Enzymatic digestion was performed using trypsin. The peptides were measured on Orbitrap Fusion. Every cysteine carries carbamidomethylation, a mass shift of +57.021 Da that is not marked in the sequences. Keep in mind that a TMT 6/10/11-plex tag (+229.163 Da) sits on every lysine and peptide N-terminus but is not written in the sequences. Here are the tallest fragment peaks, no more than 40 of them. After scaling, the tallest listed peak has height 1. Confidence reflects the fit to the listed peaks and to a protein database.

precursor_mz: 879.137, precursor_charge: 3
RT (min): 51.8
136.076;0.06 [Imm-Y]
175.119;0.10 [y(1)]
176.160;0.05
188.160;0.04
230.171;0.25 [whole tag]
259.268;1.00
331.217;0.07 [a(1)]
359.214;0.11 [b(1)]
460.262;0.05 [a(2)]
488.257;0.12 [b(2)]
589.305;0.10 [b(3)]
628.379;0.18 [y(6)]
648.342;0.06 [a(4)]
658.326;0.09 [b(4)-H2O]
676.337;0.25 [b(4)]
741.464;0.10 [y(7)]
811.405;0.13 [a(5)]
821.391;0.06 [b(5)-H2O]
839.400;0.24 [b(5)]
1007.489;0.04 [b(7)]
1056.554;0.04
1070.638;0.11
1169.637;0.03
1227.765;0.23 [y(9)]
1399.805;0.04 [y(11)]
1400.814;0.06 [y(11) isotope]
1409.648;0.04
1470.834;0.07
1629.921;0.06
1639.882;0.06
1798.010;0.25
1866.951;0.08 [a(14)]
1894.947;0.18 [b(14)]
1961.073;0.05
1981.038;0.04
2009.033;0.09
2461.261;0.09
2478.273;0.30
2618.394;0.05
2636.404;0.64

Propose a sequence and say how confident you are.
EETSYPASAAGDKEIPVTGVR, probability 0.99

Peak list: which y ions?
y1, y6, y7, y9 and y11.

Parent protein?
Lipoamide acyltransferase component of branched-chain alpha-keto acid dehydrogenase complex (bfmBB, P37942), residues 183 to 203.

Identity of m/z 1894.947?
That peak, m/z 1894.947, is b(14): the first 14 residues (EETSYPASAAGDKE), charge 1+.

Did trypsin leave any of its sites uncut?
No cut occurred after K13, so the count is 1.